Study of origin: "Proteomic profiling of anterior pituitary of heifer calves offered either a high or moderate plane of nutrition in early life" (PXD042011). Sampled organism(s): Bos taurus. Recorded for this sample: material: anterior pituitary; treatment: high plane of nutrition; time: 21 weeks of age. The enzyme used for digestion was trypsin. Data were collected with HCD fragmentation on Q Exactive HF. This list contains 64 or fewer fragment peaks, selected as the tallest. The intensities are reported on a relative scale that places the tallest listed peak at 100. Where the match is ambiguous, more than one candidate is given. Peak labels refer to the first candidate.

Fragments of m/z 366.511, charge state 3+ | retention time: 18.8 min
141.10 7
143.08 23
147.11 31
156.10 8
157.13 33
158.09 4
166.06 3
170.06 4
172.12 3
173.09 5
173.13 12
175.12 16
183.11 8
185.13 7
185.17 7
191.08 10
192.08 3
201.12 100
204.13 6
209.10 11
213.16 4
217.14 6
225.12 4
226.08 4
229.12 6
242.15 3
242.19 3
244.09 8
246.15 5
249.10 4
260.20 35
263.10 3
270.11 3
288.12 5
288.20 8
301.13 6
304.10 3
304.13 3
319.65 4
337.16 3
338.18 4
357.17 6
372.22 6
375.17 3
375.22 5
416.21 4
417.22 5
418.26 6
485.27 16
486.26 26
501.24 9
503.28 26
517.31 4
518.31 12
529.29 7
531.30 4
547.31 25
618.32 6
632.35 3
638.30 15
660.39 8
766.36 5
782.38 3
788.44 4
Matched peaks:
ion	m/z
y1	175.12
y4	638.30
a2	191.08
y3	501.24
y5	766.36
y4^2	319.65
y2	338.18
y1-NH3	158.09
y5-NH3^2	375.17
Peptide matches: {"SMIQHYYR": "fairly high, 90%"}
Modified residues: none
Calculated monoisotopic mass: 1096.5124 Da
Protein: small monomeric GTPase (RAB33B, A4FUD7)
Location: 98-105
Observed mass: 1096.511 Da
Residues whose order the peaks leave open: S1-I3